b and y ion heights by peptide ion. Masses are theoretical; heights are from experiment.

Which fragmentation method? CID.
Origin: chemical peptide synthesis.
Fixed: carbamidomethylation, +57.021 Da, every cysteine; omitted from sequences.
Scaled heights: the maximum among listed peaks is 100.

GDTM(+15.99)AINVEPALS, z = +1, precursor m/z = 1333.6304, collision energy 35
387.22	1	y4
516.27	2	y5
605.26	8	b6
719.30	5	b7
729.38	8	y7
818.37	27	b8
842.46	3	y8
913.50	2	y9
947.41	79	b9
1044.47	2	b10
1115.50	14	b11
1161.58	3	y11
1228.59	100	b12

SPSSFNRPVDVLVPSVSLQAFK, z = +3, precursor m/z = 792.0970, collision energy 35
488.78	36	y9^2
538.31	5	y10^2
544.26	3	b10^2
593.80	11	b11^2
594.85	8	y11^2
606.36	3	y5
650.34	30	b12^2
693.39	6	y6
699.87	48	b13^2
748.40	1	b14^2
776.37	2	b7
841.45	3	b16^2
879.49	4	y8
935.03	1	y17^2
941.51	2	b18^2
972.49	2	b9
976.55	100	y9
1005.54	3	b19^2
1008.57	1	y18^2
1041.05	1	b20^2
1075.61	9	y10
1087.52	2	b10
1114.59	4	b21^2
1186.59	2	b11
1188.70	2	y11
1299.67	4	b12
1398.74	12	b13

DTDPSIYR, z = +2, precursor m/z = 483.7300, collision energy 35
175.12	3	y1
217.08	24	b2
269.65	2	y4^2
318.18	25	y5^2
332.11	33	b3
338.18	16	y2
375.69	24	y6^2
426.22	3	y7^2
429.16	5	b4
451.27	10	y3
516.19	2	b5
538.30	10	y4
629.28	9	b6
635.35	100	y5
750.38	70	y6
792.34	4	b7

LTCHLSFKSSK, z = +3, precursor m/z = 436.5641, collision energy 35
147.11	2	y1
215.14	11	b2
298.67	4	y5^2
321.18	5	y3
342.19	6	y6^2
356.68	3	b6^2
375.17	1	b3
398.73	15	y7^2
430.21	12	b7^2
449.27	2	y4
467.26	9	y8^2
494.26	3	b8^2
512.23	5	b4
547.28	100	y9^2
581.29	10	b10^2
596.34	4	y5
597.80	77	y10^2
625.31	2	b5
683.37	5	y6
796.46	3	y7

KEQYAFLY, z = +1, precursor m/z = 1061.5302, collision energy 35
386.20	2	b3
549.27	3	b4
620.30	14	b5
767.37	36	b6
804.39	2	y6
880.46	100	b7

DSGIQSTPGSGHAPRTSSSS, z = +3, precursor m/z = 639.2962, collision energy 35
260.09	4	b3
373.17	12	b4
501.23	5	b5
588.26	3	b6
598.27	5	b13^2
614.29	14	y13^2
624.29	1	y6
664.81	15	y14^2
689.31	3	b7
708.33	55	y15^2
721.35	2	y7
772.36	100	y16^2
792.38	2	y8
828.90	4	y17^2
857.41	14	y18^2
905.92	3	b19^2

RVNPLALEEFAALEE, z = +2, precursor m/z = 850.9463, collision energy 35
277.10	6	y2
370.22	5	b3
390.19	9	y3
447.26	1	b8^2
461.22	8	y4
511.79	2	b9^2
532.26	8	y5
580.36	9	b5
585.32	7	b10^2
620.84	18	b11^2
651.39	21	b6
656.36	69	b12^2
679.33	10	y6
712.90	69	b13^2
764.48	36	b7
777.42	100	b14^2
808.37	16	y7
893.52	17	b8
937.41	18	y8
1022.56	20	b9
1050.50	12	y9
1121.54	4	y10
1169.63	20	b10
1240.67	30	b11
1311.71	33	b12
1331.67	5	y12
1424.79	34	b13

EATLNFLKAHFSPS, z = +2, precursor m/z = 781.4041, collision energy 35
290.13	16	y3
302.13	6	b3
387.20	3	y7^2
415.22	3	b4
437.20	6	y4
443.74	8	y8^2
459.26	1	b8^2
494.78	3	b9^2
517.28	1	y9^2
529.26	7	b5
563.31	16	b10^2
574.26	28	y5
630.84	16	y11^2
636.84	47	b11^2
645.30	27	y6
676.33	12	b6
680.36	100	b12^2
681.36	35	y12^2
716.88	6	y13^2
728.88	31	b13^2
773.39	26	y7
789.41	7	b7
886.48	45	y8
917.51	8	b8
988.55	29	b9
1033.55	35	y9
1125.61	44	b10
1147.59	42	y10
1260.67	6	y11
1272.67	48	b11
1359.71	76	b12
1361.72	5	y12

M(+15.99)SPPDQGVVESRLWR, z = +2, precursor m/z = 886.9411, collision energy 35
361.20	1	y2
474.28	3	y3
544.21	2	b5
551.31	1	y9^2
615.34	100	y10^2
672.85	1	y11^2
717.42	12	y5
769.91	23	y13^2
813.42	4	y14^2
846.46	22	y6
945.53	1	y7
1056.47	4	b10
1101.62	1	y9
1229.67	8	y10
1598.76	2	b14

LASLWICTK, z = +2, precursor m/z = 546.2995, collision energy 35
185.13	24	b2
248.16	3	y2
272.16	16	b3
354.18	3	y5^2
385.24	12	b4
408.19	23	y3
410.72	2	y6^2
454.24	22	y7^2
489.76	7	y8^2
521.28	48	y4
571.32	18	b5
684.41	13	b6
707.35	93	y5
820.44	18	y6
844.44	4	b7
907.47	100	y7
945.49	5	b8
978.51	6	y8

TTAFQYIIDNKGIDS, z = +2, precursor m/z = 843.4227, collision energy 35
274.14	1	b3
391.18	2	y4
421.21	3	b4
519.28	5	y5
549.27	7	b5
633.32	19	y6
648.34	2	b11^2
676.85	21	b12^2
706.86	5	y12^2
712.33	13	b6
733.39	39	b13^2
742.38	3	y13^2
748.35	49	y7
790.90	100	b14^2
792.90	3	y14^2
825.41	26	b7
861.43	42	y8
938.50	21	b8
974.52	29	y9
1053.53	12	b9
1137.58	27	y10
1167.57	4	b10
1265.64	8	y11
1295.66	7	b11
1352.68	14	b12
1412.71	5	y12
1465.77	18	b13
1483.74	3	y13

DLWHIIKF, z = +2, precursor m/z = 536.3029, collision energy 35
166.09	27	y1
229.12	5	b2
260.68	2	y4^2
276.63	4	b4^2
294.18	25	y2
329.21	36	y5^2
333.17	1	b5^2
389.72	10	b6^2
407.27	9	y3
415.20	3	b3
422.25	27	y6^2
453.76	100	b7^2
478.79	17	y7^2
520.35	21	y4
552.26	9	b4
657.41	20	y5
665.34	21	b5
778.42	65	b6
843.49	14	y6
906.52	60	b7

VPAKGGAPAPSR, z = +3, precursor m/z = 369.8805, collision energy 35
175.12	2	y1
180.11	8	y3^2
197.13	3	b2
262.15	3	y2
264.15	39	y5^2
291.17	5	b7^2
339.70	12	b8^2
359.20	45	y3
420.74	2	y9^2
430.24	5	y4
456.26	36	y10^2
467.26	3	b11^2
504.78	100	y11^2
527.29	8	y5
581.34	16	b7
749.43	3	b9

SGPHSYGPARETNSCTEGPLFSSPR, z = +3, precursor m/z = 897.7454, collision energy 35
272.17	2	y2
315.14	2	b6^2
353.70	2	y6^2
359.20	3	y3
379.17	7	b4
402.22	1	y7^2
430.73	3	y8^2
446.24	7	y4
466.20	7	b5
495.26	2	y9^2
505.74	2	b10^2
545.78	1	y10^2
570.27	5	b11^2
593.30	13	y5
620.79	4	b12^2
625.80	3	y11^2
629.27	14	b6
669.31	4	y12^2
677.81	9	b13^2
686.29	12	b7
706.39	4	y6
721.33	7	b14^2
726.33	6	y13^2
776.86	4	y14^2
783.34	10	b8
801.34	15	b15^2
803.44	24	y7
841.38	7	y15^2
851.87	11	b16^2
854.38	16	b9
860.46	51	y8
916.39	22	b17^2
919.43	8	y16^2
944.90	14	b18^2
954.95	5	y17^2
989.51	19	y9
993.42	6	b19^2
1003.47	42	y18^2
1010.48	2	b10
1031.98	93	y19^2
1049.97	6	b20^2
1090.55	15	y10
1113.52	75	y20^2
1123.50	11	b21^2
1139.52	7	b11
1157.03	100	y21^2
1167.02	3	b22^2
1210.53	6	b23^2
1225.56	31	y22^2
1250.58	9	y11
1259.06	1	b24^2
1274.09	2	y23^2
1337.62	5	y12
1354.61	2	b13
1451.66	2	y13
1552.71	2	y14